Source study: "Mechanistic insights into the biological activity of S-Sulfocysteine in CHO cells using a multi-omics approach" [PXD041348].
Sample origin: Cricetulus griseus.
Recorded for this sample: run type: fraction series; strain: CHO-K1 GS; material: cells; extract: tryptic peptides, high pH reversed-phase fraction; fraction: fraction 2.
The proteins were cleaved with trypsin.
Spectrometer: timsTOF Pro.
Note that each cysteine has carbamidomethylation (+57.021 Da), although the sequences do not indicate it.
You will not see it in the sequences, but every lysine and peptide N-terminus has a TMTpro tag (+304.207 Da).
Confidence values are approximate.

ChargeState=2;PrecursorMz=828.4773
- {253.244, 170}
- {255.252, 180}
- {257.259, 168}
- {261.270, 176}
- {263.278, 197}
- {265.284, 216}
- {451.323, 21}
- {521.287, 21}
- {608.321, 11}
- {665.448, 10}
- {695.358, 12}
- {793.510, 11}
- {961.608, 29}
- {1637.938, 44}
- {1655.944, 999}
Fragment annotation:
y1: 451.32
b2: 521.29
b3: 608.32
y3: 665.45
b4: 695.36
y4: 793.51
y6: 961.61
prec: 1655.94
Top hit: SESSPAQTIK
Certainty: very likely, 90%
Mods: only the fixed ones
Formula: C59[13C]14H124N14[15N]4O24
Intensity explained: 49%
Bond coverage: 6 of 9
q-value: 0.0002
Order not fixed by the main ion series: S1-E2, P5-A6, T8-I9